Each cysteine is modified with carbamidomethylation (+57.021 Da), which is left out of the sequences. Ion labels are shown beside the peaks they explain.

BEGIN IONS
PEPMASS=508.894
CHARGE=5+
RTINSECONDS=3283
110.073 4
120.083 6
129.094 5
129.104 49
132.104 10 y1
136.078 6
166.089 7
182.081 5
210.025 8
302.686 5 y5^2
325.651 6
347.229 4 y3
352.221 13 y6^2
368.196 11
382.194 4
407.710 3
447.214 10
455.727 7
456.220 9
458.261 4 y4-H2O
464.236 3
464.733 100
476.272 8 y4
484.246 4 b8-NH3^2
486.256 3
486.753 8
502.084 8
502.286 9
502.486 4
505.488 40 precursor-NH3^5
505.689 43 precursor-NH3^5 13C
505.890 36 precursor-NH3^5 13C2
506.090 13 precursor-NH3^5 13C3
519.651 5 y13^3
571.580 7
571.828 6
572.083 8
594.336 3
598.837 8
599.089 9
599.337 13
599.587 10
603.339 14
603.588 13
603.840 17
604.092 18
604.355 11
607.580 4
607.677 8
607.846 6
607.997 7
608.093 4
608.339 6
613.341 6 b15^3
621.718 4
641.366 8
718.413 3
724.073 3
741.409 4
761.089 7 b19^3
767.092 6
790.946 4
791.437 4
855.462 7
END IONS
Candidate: KEVLRENDLLRKDVEVKESKL
Confidence in the match: 90%
Modified residues: none; Formula: C110H194N32O36; Intensity explained: 29%; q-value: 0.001; From protein: ELKS/Rab6-interacting/CAST family member 1 (ERC1, Q8IUD2); Position in protein: 159-179; Observed mass: 2539.434 Da

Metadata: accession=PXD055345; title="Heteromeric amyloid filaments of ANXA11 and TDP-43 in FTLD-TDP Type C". This one is from Homo sapiens. Conditions of this sample: material: prefrontal cortex, sarkosyl-insoluble filament extract; clinical group: FTLD-TDP type C; extract: sarkosyl-insoluble, chymotrypsin digest; fraction: 3. Enzyme used for proteolysis: chymotrypsin. Acquisition: HCD on Q Exactive Plus.